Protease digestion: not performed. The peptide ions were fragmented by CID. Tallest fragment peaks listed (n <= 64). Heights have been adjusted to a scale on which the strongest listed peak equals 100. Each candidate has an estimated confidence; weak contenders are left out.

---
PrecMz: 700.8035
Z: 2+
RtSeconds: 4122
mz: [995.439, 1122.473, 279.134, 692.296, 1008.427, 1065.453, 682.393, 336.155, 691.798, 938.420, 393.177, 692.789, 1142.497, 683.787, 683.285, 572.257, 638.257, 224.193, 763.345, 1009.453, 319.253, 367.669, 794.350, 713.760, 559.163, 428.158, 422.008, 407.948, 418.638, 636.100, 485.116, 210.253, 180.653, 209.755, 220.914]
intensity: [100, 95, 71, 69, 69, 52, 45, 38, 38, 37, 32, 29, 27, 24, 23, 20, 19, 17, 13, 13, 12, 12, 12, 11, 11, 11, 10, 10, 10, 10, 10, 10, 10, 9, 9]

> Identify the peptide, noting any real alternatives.
SGNFGGSRNMGGPY
Assignment confidence: 99%

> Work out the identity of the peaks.
279.134 -> y2, 336.155 -> y3, 393.177 -> y4, 638.257 -> y6, 691.798 -> prec-H2O++, 692.296 -> prec-NH3++, 763.345 -> b8, 794.350 -> y7, 938.420 -> y9, 995.439 -> y10, 1008.427 -> b10, 1065.453 -> b11, 1122.473 -> b12, 1142.497 -> y11

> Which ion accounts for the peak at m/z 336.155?
The identity of the m/z 336.155 peak is y3: the last 3 residues (GPY), charge 1+.